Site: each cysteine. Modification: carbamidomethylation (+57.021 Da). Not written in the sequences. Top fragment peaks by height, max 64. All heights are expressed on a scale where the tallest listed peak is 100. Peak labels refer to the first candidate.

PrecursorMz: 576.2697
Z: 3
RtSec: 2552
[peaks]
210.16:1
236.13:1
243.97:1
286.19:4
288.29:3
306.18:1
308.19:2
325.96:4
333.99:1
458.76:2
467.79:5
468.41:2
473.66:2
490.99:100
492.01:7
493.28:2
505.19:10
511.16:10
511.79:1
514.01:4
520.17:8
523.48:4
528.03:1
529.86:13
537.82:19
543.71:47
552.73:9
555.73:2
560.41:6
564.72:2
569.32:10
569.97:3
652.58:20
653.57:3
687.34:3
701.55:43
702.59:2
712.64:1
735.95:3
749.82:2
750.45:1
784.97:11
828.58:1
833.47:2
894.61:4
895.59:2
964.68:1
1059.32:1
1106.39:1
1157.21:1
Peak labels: 490.99 = b11^2, 286.19 = y2-NH3, 569.32 = b7-H3PO4, 543.71 = precursor-H3PO4^3
Top candidate: RS[Phospho]GATGGLSGGESRAQR
Est. probability: 40%
Alternatives: RSGATGGLS[Phospho]GGESRAQR (prob. 20%); RSGAT[Phospho]GGLSGGESRAQR (prob. 15%); RSGATGGLSGGES[Phospho]RAQR (prob. 10%)
Measured neutral mass: 1725.787 Da

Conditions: Species sampled: Mus musculus. Sample details: run type: fraction series; material: testis; extract: phosphopeptides, SCX-IMAC enrichment; fraction: 5. Protein cleavage by trypsin. The peptide ions were fragmented by CID; the mass spectrometer was LTQ Orbitrap. Low-resolution MS/MS; allow 0.5 m/z on fragment masses.